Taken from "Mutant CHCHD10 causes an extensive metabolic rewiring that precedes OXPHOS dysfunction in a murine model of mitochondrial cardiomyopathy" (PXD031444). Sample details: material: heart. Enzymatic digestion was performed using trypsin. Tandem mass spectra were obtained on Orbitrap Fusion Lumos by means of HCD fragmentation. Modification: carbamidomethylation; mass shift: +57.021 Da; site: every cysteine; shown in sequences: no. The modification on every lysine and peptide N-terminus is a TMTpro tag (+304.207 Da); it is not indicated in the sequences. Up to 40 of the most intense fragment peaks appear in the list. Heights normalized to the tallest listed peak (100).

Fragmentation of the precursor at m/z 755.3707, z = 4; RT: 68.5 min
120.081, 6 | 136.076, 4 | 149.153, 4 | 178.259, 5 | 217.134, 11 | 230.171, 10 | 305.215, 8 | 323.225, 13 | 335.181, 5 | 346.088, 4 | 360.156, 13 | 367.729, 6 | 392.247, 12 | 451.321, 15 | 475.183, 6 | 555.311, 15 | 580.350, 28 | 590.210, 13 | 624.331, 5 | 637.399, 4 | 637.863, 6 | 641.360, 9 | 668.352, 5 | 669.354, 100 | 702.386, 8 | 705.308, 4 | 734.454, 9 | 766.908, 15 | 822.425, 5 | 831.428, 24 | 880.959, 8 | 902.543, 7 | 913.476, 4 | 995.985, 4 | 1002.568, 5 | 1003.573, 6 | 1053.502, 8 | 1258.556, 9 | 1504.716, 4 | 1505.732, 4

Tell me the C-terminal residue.
K = lysine.

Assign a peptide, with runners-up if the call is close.
SYNPFDDDVEEEDTRPAPWK
Posterior probability: 0.99

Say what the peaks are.
ion	m/z
y(1)	451.321
y(2)	637.399
y(3)	734.454
y(3)^2+	367.729
y(5)	902.543
y(7)^2+	580.350
y(8)^2+	637.863
y(9)^2+	702.386
y(10)^2+	766.908
y(11)^2+	831.428
y(12)^2+	880.959
y(14)^2+	995.985
y(15)^2+	1053.502
b(1)	392.247
b(2)	555.311
b(3)	669.354
b(5)	913.476
b(8)	1258.556
y(11)-18^2+	822.425
a(3)	641.360
internal DDD	346.088
internal PFD	360.156
internal PFDD	475.183
internal PFDDD	590.210
Imm-F	120.081
Imm-Y	136.076
whole tag	305.215

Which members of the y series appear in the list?
y1, y2, y3, y5, y7, y8, y9, y10, y11, y12, y14 and y15.

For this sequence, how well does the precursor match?
The m/z calculates to 755.3708, so the error is -0.1 ppm.

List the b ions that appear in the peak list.
b1, b2, b3, b5 and b8.

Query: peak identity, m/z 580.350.
The ion observed at m/z 580.350 is y(7)^2+. It represents the last 7 residues (TRPAPWK), charge 2+.